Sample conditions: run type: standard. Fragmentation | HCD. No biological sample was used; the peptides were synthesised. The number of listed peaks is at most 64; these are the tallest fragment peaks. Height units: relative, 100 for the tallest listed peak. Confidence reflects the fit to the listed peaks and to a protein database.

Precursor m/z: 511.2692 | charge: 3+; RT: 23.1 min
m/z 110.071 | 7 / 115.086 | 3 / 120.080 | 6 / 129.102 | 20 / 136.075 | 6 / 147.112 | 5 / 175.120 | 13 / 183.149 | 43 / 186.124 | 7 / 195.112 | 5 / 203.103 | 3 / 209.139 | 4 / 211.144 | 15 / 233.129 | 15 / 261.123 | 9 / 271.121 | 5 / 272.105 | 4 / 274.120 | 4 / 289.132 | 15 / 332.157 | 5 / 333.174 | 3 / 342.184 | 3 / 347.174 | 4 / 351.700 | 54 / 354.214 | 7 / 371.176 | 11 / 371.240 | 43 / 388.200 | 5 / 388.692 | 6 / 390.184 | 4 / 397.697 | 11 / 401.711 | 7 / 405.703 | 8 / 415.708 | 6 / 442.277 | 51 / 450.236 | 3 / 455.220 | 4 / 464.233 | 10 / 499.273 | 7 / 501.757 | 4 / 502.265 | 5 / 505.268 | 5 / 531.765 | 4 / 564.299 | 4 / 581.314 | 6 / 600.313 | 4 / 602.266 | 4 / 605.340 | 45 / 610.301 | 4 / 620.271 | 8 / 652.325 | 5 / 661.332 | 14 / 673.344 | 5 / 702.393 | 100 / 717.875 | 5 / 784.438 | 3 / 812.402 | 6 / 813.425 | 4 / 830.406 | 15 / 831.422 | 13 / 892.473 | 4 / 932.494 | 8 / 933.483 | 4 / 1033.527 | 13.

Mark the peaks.
702.393 = y6 | 351.700 = y6^2 | 442.277 = y4 | 605.340 = y5 | 371.240 = y3 | 183.149 = a2 | 289.132 = internal-C(+57.02)K | 830.406 = b7 | 233.129 = internal-PY-CO | 211.144 = b2 | 661.332 = y11^2 | 1033.527 = y9 | 175.120 = y1 | 371.176 = b3 | 464.233 = b8^2 | 261.123 = internal-PY | 932.494 = y8 | 186.124 = y3^2 | 499.273 = b4 | 354.214 = y3-NH3 | 581.314 = y10^2 | 136.075 = imm Y | 415.708 = b7^2 | 812.402 = b7-H2O | 505.268 = parent-H2O^3 | 717.875 = y12^2 | 332.157 = internal-PYA | 652.325 = y11-H2O^2 | 390.184 = internal-C(+57.02)KT | 813.425 = y7-H2O | 600.313 = b5 | 274.120 = internal-IC(+57.02) | 342.184 = b6-H2O^2 | 203.103 = internal-TT

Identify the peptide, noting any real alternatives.
PIC(+57.02)KTTEPYAPVR
Confidence: secure, 99%

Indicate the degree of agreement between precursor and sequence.
The m/z calculates to 511.2694, so the error is -0.4 ppm.

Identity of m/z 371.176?
m/z 371.176, ion b3, the first 3 residues (PIC), charge 1+.